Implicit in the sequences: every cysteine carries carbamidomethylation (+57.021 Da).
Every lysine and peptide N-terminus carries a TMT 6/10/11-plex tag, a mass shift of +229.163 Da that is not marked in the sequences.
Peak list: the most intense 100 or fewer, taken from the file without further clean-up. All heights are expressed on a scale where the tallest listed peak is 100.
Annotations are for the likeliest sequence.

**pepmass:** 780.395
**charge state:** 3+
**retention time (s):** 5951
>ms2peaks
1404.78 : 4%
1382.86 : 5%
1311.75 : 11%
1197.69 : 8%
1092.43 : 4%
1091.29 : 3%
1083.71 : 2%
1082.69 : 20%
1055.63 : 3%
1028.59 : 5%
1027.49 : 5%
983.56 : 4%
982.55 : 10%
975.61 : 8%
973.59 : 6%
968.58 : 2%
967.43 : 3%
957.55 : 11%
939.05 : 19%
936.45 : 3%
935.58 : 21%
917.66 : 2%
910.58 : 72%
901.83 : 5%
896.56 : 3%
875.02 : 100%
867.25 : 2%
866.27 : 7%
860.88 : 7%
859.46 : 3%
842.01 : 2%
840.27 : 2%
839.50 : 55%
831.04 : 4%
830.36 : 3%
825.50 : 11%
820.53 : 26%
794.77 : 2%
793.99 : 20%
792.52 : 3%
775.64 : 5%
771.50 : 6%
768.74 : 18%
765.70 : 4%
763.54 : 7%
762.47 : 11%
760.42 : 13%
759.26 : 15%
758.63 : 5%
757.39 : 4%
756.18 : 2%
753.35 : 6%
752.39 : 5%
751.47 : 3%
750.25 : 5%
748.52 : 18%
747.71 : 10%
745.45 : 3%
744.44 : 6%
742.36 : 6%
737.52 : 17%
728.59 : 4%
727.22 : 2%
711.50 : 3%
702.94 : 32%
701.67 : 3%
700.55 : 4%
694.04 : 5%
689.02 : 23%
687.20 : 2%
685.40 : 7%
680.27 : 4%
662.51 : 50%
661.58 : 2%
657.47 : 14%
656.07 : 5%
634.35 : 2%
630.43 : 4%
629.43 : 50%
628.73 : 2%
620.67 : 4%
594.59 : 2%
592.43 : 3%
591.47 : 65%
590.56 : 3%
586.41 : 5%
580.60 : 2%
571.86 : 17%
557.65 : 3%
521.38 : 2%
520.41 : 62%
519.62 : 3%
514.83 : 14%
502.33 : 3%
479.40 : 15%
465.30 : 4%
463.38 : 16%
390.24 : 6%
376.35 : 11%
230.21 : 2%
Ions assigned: 376.35: y1 +K | 463.38: y2 +S | 520.41: y3 +G | 591.47: y4 +A | 662.51: y5 +A | 775.64: y6 +L | 935.58: y7 +C | 1082.69: y8 +F | 1197.69: y9 +D | 1311.75: y10 +N | 1382.86: y11 +A | 842.01: y13^2 +YH | 975.61: y16^2 +PVA | 390.24: b1 +C | 586.41: b3 +PV | 657.47: b4 +A | 820.53: b5 +Y | 957.55: b6 +H | 479.40: b6^2 | 1028.59: b7 +A | 514.83: b7^2 | 571.86: b8^2 +N | 629.43: b9^2 +D | 1404.78: b10 +F | 702.94: b10^2 | 839.50: b12^2 +CL | 875.02: b13^2 +A | 910.58: b14^2 +A | 939.05: b15^2 +G | 982.55: b16^2 +S | 521.38: y3 isotope | 592.43: y4 isotope | 936.45: y7 isotope | 1083.71: y8 isotope
Leading candidate: CPVAYHANDFCLAAGSK
Certainty: almost certain
Calculated mass: 2338.1604 Da; Explained intensity: 67%; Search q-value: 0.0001; Precursor neutral mass: 2338.163 Da; Order not fixed by the main ion series: P2-V3

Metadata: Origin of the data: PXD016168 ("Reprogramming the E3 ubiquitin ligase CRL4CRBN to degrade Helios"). Organism: Homo sapiens. Recorded for this sample: run type: fraction series; strain: Jurkat; material: cells; health: T-cell acute lymphoblastic leukemia cell line; time: 4 hours; tmt channels: vehicle (DMSO) x3, ALV1 1 µM, ALV2 1 µM; fraction: 19. The protease here was trypsin. Fragment spectra were generated by CID and measured on Orbitrap Fusion Lumos. MS2 resolution: low (0.5 m/z tolerance).